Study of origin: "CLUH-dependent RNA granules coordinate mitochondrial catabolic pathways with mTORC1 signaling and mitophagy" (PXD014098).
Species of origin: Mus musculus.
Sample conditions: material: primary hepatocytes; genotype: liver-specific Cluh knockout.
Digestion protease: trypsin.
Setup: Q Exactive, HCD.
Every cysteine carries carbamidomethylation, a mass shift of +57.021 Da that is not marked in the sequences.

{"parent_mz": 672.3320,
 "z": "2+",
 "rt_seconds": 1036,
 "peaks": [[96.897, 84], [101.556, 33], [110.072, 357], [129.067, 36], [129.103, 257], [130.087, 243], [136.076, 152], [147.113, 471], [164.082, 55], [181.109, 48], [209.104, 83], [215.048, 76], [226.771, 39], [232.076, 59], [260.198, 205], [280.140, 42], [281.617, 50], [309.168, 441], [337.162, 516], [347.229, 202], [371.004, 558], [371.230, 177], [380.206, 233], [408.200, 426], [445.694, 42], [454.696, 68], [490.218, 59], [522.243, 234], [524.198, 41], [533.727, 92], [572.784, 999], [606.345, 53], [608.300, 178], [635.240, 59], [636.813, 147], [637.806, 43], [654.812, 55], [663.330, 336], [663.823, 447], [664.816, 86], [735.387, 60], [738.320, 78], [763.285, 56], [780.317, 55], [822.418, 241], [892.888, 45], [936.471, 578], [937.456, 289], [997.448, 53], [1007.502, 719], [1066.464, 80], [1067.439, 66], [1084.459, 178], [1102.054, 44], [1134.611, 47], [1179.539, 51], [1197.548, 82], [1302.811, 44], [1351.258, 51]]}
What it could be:
- AGAHANSETSASLK, probability 0.99
Modifications: none
Calculated mass: 1342.6477 Da
Intensity explained: 79%
Bond coverage: 11 of 13
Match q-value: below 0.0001
Protein: Solute carrier family 23 member 1 (Slc23a1, Q9Z2J0)
Organism: Mus musculus
Observed mass: 1342.649 Da
Residues the ladder does not order: T9-A11
Peaks accounted for: 572.78 y11^2+, 1007.50 y10, 936.47 y9, 337.16 b4, 147.11 y1, 663.82 p-17^2+, 309.17 a4, 408.20 b5, 110.07 H immonium, 663.33 p-18^2+, 129.10 y1-18, 130.09 y1-17, 822.42 y8, 522.24 b6, 380.21 a5, 260.20 y2, 347.23 y3, 1084.46 b12, 608.30 y12^2+, 636.81 y13^2+, 533.73 b12-18^2+, 209.10 int. AH, 1197.55 b13, 1066.46 b12-18, 738.32 b8, 454.70 b10-18^2+, 1067.44 b12-17, 735.39 y7, 490.22 b11-18^2+, 606.35 y6, 997.45 b11, 1179.54 b13-18, 181.11 int. AH-28, 280.14 int. AHA, 129.07 b2